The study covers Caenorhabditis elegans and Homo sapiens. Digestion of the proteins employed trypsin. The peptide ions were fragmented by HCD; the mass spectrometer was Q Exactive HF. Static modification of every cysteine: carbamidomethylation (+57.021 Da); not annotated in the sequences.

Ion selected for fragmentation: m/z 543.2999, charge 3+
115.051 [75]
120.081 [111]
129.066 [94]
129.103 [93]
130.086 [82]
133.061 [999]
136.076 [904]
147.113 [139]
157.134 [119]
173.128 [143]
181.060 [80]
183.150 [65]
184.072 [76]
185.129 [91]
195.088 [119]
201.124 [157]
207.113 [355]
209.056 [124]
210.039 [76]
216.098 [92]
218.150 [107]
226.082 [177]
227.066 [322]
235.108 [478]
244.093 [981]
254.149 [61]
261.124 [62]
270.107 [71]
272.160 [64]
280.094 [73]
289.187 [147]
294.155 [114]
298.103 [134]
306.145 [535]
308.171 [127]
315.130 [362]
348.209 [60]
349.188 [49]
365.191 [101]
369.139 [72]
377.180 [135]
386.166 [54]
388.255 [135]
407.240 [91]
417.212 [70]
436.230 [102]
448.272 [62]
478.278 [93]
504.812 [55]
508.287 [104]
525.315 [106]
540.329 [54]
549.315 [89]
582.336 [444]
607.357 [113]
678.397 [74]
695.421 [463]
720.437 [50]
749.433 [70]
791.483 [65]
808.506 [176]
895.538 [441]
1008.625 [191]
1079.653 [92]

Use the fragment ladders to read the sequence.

Precursor m/z 543.2999 at 3+ works out to 1626.878 Da neutral mass.

y ladder (C-terminus first), start = water + proton (19.018):
y1 147.113: +128.095 = K
y2 218.150: +71.037 = A
y3 289.187: +71.037 = A
y4 388.255: +99.068 = V
y5 525.315: +137.060 = H
y6 582.336: +57.021 = G
y7 695.421: +113.085 = L/I
y8 808.506: +113.085 = L/I
y9 895.538: +87.032 = S
y10 1008.625: +113.087 = L/I
y11 1079.653: +71.028 = A
Subtracting the last y ion from MH+: 548.23 = an unresolved gap

Beginning at a proton (1.007), read the b ions from the N-terminus:
b2 244.093: +243.086 = a gap, perhaps D + Q, or E + N, or G + W
b3 315.130: +71.037 = A
b4 386.166: +71.036 = A

From b 386.166, y 1079.653 and the neutral mass: 163.07 = Y

These steps get as far as [243.086 Da]AAYALSLLGHVAAK, leaving the gaps open. Leu and Ile weigh the same, so both are written L.

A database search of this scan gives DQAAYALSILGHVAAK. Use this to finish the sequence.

DQ accounts for the 243.086 gap (calc. 243.086).
Its calculated mass is 1626.873 Da, and the precursor gives 1626.878.

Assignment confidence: 99%
Matched peaks: 129.10 -> y1-H2O+, 130.09 -> y1-NH3+, 136.08 -> Y immonium, 147.11 -> y1+, 157.13 -> AL-CO internal, 185.13 -> AL internal, 195.09 -> GH internal, 201.12 -> y2-NH3+, 207.11 -> AY-CO internal, 216.10 -> a2+, 218.15 -> y2+, 226.08 -> b2-H2O+, 227.07 -> b2-NH3+, 235.11 -> AY internal, 244.09 -> b2+, 272.16 -> y3-NH3+, 289.19 -> y3+, 294.16 -> GHV internal, 298.10 -> b3-NH3+, 306.15 -> AAY internal, 308.17 -> LGH internal, 315.13 -> b3+, 348.21 -> y7++, 365.19 -> GHVA internal, 369.14 -> b4-NH3+, 377.18 -> AAYA internal, 386.17 -> b4+, 388.26 -> y4+, 407.24 -> LGHV internal, 448.27 -> y9++, 504.81 -> y10++, 508.29 -> y5-NH3+, 525.32 -> y5+, 540.33 -> y11++, 582.34 -> y6+, 678.40 -> y7-NH3+, 695.42 -> y7+, 791.48 -> y8-NH3+, 808.51 -> y8+, 895.54 -> y9+, 1008.63 -> y10+, 1079.65 -> y11+